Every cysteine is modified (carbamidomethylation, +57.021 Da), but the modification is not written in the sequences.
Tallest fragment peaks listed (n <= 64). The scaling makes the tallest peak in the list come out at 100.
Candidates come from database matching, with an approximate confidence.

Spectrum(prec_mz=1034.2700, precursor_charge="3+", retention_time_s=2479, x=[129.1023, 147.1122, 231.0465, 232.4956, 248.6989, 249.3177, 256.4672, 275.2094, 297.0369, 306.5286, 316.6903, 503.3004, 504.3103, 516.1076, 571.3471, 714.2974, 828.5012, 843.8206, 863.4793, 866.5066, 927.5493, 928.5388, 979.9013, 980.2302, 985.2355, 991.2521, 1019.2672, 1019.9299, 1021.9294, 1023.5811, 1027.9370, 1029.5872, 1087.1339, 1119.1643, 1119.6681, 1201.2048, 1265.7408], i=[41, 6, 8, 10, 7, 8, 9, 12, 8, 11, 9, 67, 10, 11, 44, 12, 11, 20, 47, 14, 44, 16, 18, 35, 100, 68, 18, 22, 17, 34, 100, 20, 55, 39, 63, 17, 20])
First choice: KLTLDKLDVRGKRVIMRVDFNVPMKK as its M+1 isotope, 0.90
Modified residues: none
Elemental formula: C138H243N41O35S2
Share of listed intensity explained: 51%
Bond coverage: 7 of 25
Taxon: Homo sapiens
Residues the ladder does not order: K1-D5, L7-D8, V9-D19, F20-V22, P23-M24
What each peak is:
m/z 147.1122: y(1)
m/z 275.2094: y(2)
m/z 503.3004: y(4)
m/z 863.4793: y(7)
m/z 1087.1339: y(18) 2+
m/z 1201.2048: y(20) 2+
m/z 571.3471: b(5)
m/z 927.5493: b(8)
m/z 1119.1643: b(19) 2+
m/z 129.1023: y(1)-H2O
m/z 1027.9370: precursor-H2O 3+
m/z 1119.6681: b(19) 2+ isotope

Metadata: Species of origin: Homo sapiens. Peptides were generated by digestion with trypsin. Spectra were acquired by HCD fragmentation.